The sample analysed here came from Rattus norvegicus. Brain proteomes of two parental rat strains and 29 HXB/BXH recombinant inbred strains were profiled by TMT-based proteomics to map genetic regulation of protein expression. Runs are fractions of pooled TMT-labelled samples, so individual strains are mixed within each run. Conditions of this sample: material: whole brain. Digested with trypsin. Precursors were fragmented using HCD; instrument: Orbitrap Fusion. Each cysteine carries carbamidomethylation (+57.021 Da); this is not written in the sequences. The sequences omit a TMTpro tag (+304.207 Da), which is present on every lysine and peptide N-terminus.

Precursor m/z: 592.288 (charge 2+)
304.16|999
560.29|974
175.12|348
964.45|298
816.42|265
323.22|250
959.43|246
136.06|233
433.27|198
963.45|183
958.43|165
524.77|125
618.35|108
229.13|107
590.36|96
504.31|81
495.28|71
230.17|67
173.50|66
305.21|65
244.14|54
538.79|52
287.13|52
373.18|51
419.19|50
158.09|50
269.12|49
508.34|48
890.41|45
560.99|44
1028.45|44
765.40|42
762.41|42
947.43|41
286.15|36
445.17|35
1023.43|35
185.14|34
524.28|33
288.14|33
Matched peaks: 304.16: y2, 560.29: p-CH4SO^2+, 175.12: y1, 816.42: b5-CH4SO, 433.27: b1, 618.35: b3, 590.36: a3, 504.31: b2, 305.21: intact tag, 287.13: y2-NH3, 419.19: y3, 158.09: y1-NH3, 286.15: y2-H2O
Peptide matches:
#1 QANM(ox)DER: confident, 99%
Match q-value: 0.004
Protein match: Gelsolin (Gsn, Q68FP1)
Protein positions: 347-353
Precursor neutral mass: 1182.561 Da
Order not fixed by the main ion series: none